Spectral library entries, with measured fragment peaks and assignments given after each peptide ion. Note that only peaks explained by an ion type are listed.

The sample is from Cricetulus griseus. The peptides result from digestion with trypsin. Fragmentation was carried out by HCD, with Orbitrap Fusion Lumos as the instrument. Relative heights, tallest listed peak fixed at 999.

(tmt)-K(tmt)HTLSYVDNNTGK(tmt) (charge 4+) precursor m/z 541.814
136.076	99	immonium Y
230.170	289	intact tag
362.748	68	b2(2+)
376.276	283	y1
413.271	124	b3(2+)
433.297	999	y2
469.813	185	b4(2+)
504.325	196	b5-H2O(2+)
513.330	397	b5(2+)
534.346	147	y3
585.856	124	b6-H2O(2+)
594.861	259	b6(2+)
644.395	72	b7(2+)
701.909	236	b8(2+)
758.931	99	b9(2+)
Posterior probability: 99%

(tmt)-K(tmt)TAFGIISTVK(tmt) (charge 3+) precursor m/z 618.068
230.170	726	intact tag
344.742	80	b2(2+)
376.276	705	y1
380.260	308	b3(2+)
453.794	267	b4(2+)
475.344	266	y2
482.305	999	b5(2+)
538.847	490	b6(2+)
576.392	291	y3
587.429	64	b1
595.389	239	b7(2+)
629.900	109	b8-H2O(2+)
630.386	272	b8-NH3(2+)
638.905	99	b8(2+)
663.424	732	y4
680.425	93	b9-H2O(2+)
776.508	341	y5
906.581	85	b4
946.613	105	y7
963.602	308	b5
1048.691	93	a6
1076.686	159	b6
Posterior probability: 99%